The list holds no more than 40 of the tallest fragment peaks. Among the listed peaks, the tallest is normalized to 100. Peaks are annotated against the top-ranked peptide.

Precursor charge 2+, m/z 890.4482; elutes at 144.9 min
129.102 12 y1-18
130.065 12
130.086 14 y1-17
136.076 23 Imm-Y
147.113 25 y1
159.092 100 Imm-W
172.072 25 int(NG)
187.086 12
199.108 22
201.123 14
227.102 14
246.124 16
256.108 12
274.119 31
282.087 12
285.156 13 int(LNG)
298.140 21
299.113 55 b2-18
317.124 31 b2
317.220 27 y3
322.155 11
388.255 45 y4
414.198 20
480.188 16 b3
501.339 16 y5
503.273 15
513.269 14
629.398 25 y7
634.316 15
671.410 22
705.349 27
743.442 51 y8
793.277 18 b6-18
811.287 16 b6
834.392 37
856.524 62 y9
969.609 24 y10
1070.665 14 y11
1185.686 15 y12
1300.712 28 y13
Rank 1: [+43.0058]-SWYDDTLLNGAIAGIK
Conf.: strong, 90%
Formula: C80H122N20O26
Calculated monoisotopic mass: 1778.8839 Da
Mass error: -1.2 ppm
Explained intensity: 67%
Cleavages seen: 12 of 15
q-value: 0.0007
Organism: Nematostella vectensis

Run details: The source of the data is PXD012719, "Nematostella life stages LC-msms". The sample was taken from Nematostella vectensis. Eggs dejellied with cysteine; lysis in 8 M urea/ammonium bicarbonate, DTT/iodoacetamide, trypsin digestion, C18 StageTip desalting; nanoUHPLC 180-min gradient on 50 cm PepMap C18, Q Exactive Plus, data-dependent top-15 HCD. The proteins were cleaved with trypsin. Fragmented by HCD.